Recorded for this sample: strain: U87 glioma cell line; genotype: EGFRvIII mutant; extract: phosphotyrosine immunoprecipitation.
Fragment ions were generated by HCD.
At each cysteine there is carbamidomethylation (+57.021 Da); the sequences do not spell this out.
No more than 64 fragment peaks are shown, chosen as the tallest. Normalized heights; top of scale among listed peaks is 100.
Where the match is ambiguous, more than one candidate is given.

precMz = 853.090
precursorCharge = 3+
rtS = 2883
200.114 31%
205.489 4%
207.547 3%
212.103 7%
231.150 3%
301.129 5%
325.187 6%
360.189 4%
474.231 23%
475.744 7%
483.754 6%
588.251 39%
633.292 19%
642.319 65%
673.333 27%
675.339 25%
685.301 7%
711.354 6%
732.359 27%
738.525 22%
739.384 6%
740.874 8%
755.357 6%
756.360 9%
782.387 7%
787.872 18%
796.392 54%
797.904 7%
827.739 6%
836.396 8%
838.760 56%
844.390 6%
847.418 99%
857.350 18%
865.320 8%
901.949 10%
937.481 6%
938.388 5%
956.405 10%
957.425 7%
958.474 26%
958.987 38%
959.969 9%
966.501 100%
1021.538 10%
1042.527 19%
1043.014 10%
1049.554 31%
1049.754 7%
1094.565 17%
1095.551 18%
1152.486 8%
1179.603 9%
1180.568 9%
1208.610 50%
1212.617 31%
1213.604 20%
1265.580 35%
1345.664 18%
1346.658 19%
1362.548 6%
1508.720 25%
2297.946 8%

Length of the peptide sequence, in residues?
23 residues long.

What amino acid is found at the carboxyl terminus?
Aspartate (D).

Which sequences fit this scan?
(+43.01)-RPAGSVQNPVYHNQPLNPAPSRD, 99%

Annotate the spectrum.
966.501 → y9
847.418 → prec-17^3+
642.319 → y6
796.392 → b14^2+
1208.610 → y11
200.114 → b1
1049.554 → b10
1212.617 → b11
732.359 → b13^2+
673.333 → y12^2+
958.474 → b17^2+
1508.720 → y13
675.339 → b12^2+
474.231 → y4
1346.658 → y12 M+1
1042.527 → b19^2+
787.872 → b14-17^2+
1345.664 → y12
1095.551 → y20^2+
1094.565 → y10
756.360 → y7
836.396 → b8-17
212.103 → int(NP)
475.744 → b9^2+
483.754 → y9^2+
325.187 → int(PLN)
739.384 → b7
301.129 → int(YH)
360.189 → int(PVY)

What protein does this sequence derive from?
Epidermal growth factor receptor (EGFR, P00533), residues 1100 to 1122.

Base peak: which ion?
m/z 966.501, ion y9, the last 9 residues (PLNPAPSRD), charge 1+.

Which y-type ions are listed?
y4, y6, y7, y9, y10, y11, y12, y13 and y20.

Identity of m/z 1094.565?
m/z 1094.565, ion y10, the last 10 residues (QPLNPAPSRD), charge 1+.